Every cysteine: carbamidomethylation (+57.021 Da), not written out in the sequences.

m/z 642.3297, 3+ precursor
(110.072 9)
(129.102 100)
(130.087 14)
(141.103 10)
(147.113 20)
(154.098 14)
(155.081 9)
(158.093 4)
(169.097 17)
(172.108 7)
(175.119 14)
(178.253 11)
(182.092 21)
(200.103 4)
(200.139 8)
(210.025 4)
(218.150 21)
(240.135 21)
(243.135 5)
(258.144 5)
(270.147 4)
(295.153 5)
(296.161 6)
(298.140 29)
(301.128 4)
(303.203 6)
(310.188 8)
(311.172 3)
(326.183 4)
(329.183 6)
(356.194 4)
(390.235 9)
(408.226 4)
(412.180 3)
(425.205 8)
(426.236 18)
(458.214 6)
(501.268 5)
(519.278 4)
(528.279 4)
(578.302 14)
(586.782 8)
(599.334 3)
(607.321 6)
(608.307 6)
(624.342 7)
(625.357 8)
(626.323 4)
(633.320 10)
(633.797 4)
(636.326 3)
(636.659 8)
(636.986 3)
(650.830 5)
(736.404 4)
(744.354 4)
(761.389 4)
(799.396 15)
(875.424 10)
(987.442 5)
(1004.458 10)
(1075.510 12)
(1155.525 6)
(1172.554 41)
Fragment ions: 129.102: y1-H2O, 1172.554: y11, 298.140: internal PAE, 240.135: b5-NH3 2+, 182.092: b2-H2O, 147.113: y1, 426.236: internal KPAE, 169.097: internal PA, 799.396: y15 2+, 130.087: y1-NH3, 1075.510: y10, 141.103: internal PA-CO, 1004.458: y9, 875.424: y8, 633.320: y6, 390.235: y4, 636.659: precursor-NH3 3+, 586.782: y11 2+, 200.139: internal AK, 310.188: b3-H2O, 172.108: a2, 329.183: internal AEK, 303.203: y3, 607.321: b6-H2O, 608.307: b6-NH3, 1155.525: y11-NH3, 650.830: y12 2+, 501.268: y5-H2O, 258.144: internal EK, 987.442: y9-NH3, 408.226: b4-NH3, 736.404: b7-NH3, 200.103: b2, 519.278: y5, 744.354: y7-NH3, 412.180: internal PAEN, 636.326: precursor-H2O 3+, 311.172: b3-NH3
Likeliest peptide: QAKPAEKPAENQNESGVK (secure, 99%)
Molecular formula: C80H133N25O30; Calculated mass: 1923.9650 Da; Matched intensity: 72%; Observed mass: 1923.967 Da

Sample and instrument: This one is from Moorella thermoacetica ATCC 39073. The sample: strain: ATCC 39073. The proteins underwent trypsin digestion. Acquisition: HCD on Orbitrap Fusion Lumos.